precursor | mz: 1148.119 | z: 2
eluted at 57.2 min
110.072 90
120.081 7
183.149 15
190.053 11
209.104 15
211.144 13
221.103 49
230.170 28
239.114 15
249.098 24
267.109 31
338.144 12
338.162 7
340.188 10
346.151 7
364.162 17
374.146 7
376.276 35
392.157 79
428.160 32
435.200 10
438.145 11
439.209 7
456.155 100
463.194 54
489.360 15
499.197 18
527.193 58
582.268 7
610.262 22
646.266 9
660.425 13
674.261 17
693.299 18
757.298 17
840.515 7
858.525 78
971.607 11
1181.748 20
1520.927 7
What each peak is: 110.072: Imm-H; 120.081: Imm-F; 183.149: int(PL-28); 190.053: b1; 209.104: int(HA); 211.144: int(PL); 230.170: cleaved tag; 239.114: int(EH-28); 249.098: int(EH-18); 267.109: int(EH); 338.144: int(EHA); 340.188: int(PLE); 376.276: y1; 392.157: b3-64; 428.160: a3; 438.145: b3-18; 456.155: b3; 463.194: b4-64; 489.360: y2; 499.197: a4; 527.193: b4; 610.262: b5-64; 646.266: a5; 660.425: y4; 674.261: b5; 757.298: b6-18; 840.515: y6-18; 858.525: y6; 971.607: y7; 1181.748: y9; 1520.927: y12
Best candidate: (ac)-M(ox)EHAFTPLEPLLPTGNLK(tmt)
Match probability: 99%
Molecular formula: C102[13C]4H168N23[15N]O30S
Theoretical neutral mass: 2294.2183 Da
Bonds covered: 11 of 17
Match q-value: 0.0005

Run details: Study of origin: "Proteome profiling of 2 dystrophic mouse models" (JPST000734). The sample is from Mus musculus. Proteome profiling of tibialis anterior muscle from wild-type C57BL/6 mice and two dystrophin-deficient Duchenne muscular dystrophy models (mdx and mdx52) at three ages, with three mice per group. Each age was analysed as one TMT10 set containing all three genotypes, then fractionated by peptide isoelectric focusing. Recorded for this sample: strain: C57BL/6 background; material: tibialis anterior muscle; health: mixed: healthy and Duchenne muscular dystrophy models; multiplexed genotypes: wild type, mdx, mdx52 (3 mice each); fraction: IEF fraction 47. Digestion was done with trypsin. Instrument: Q Exactive; fragmentation: HCD.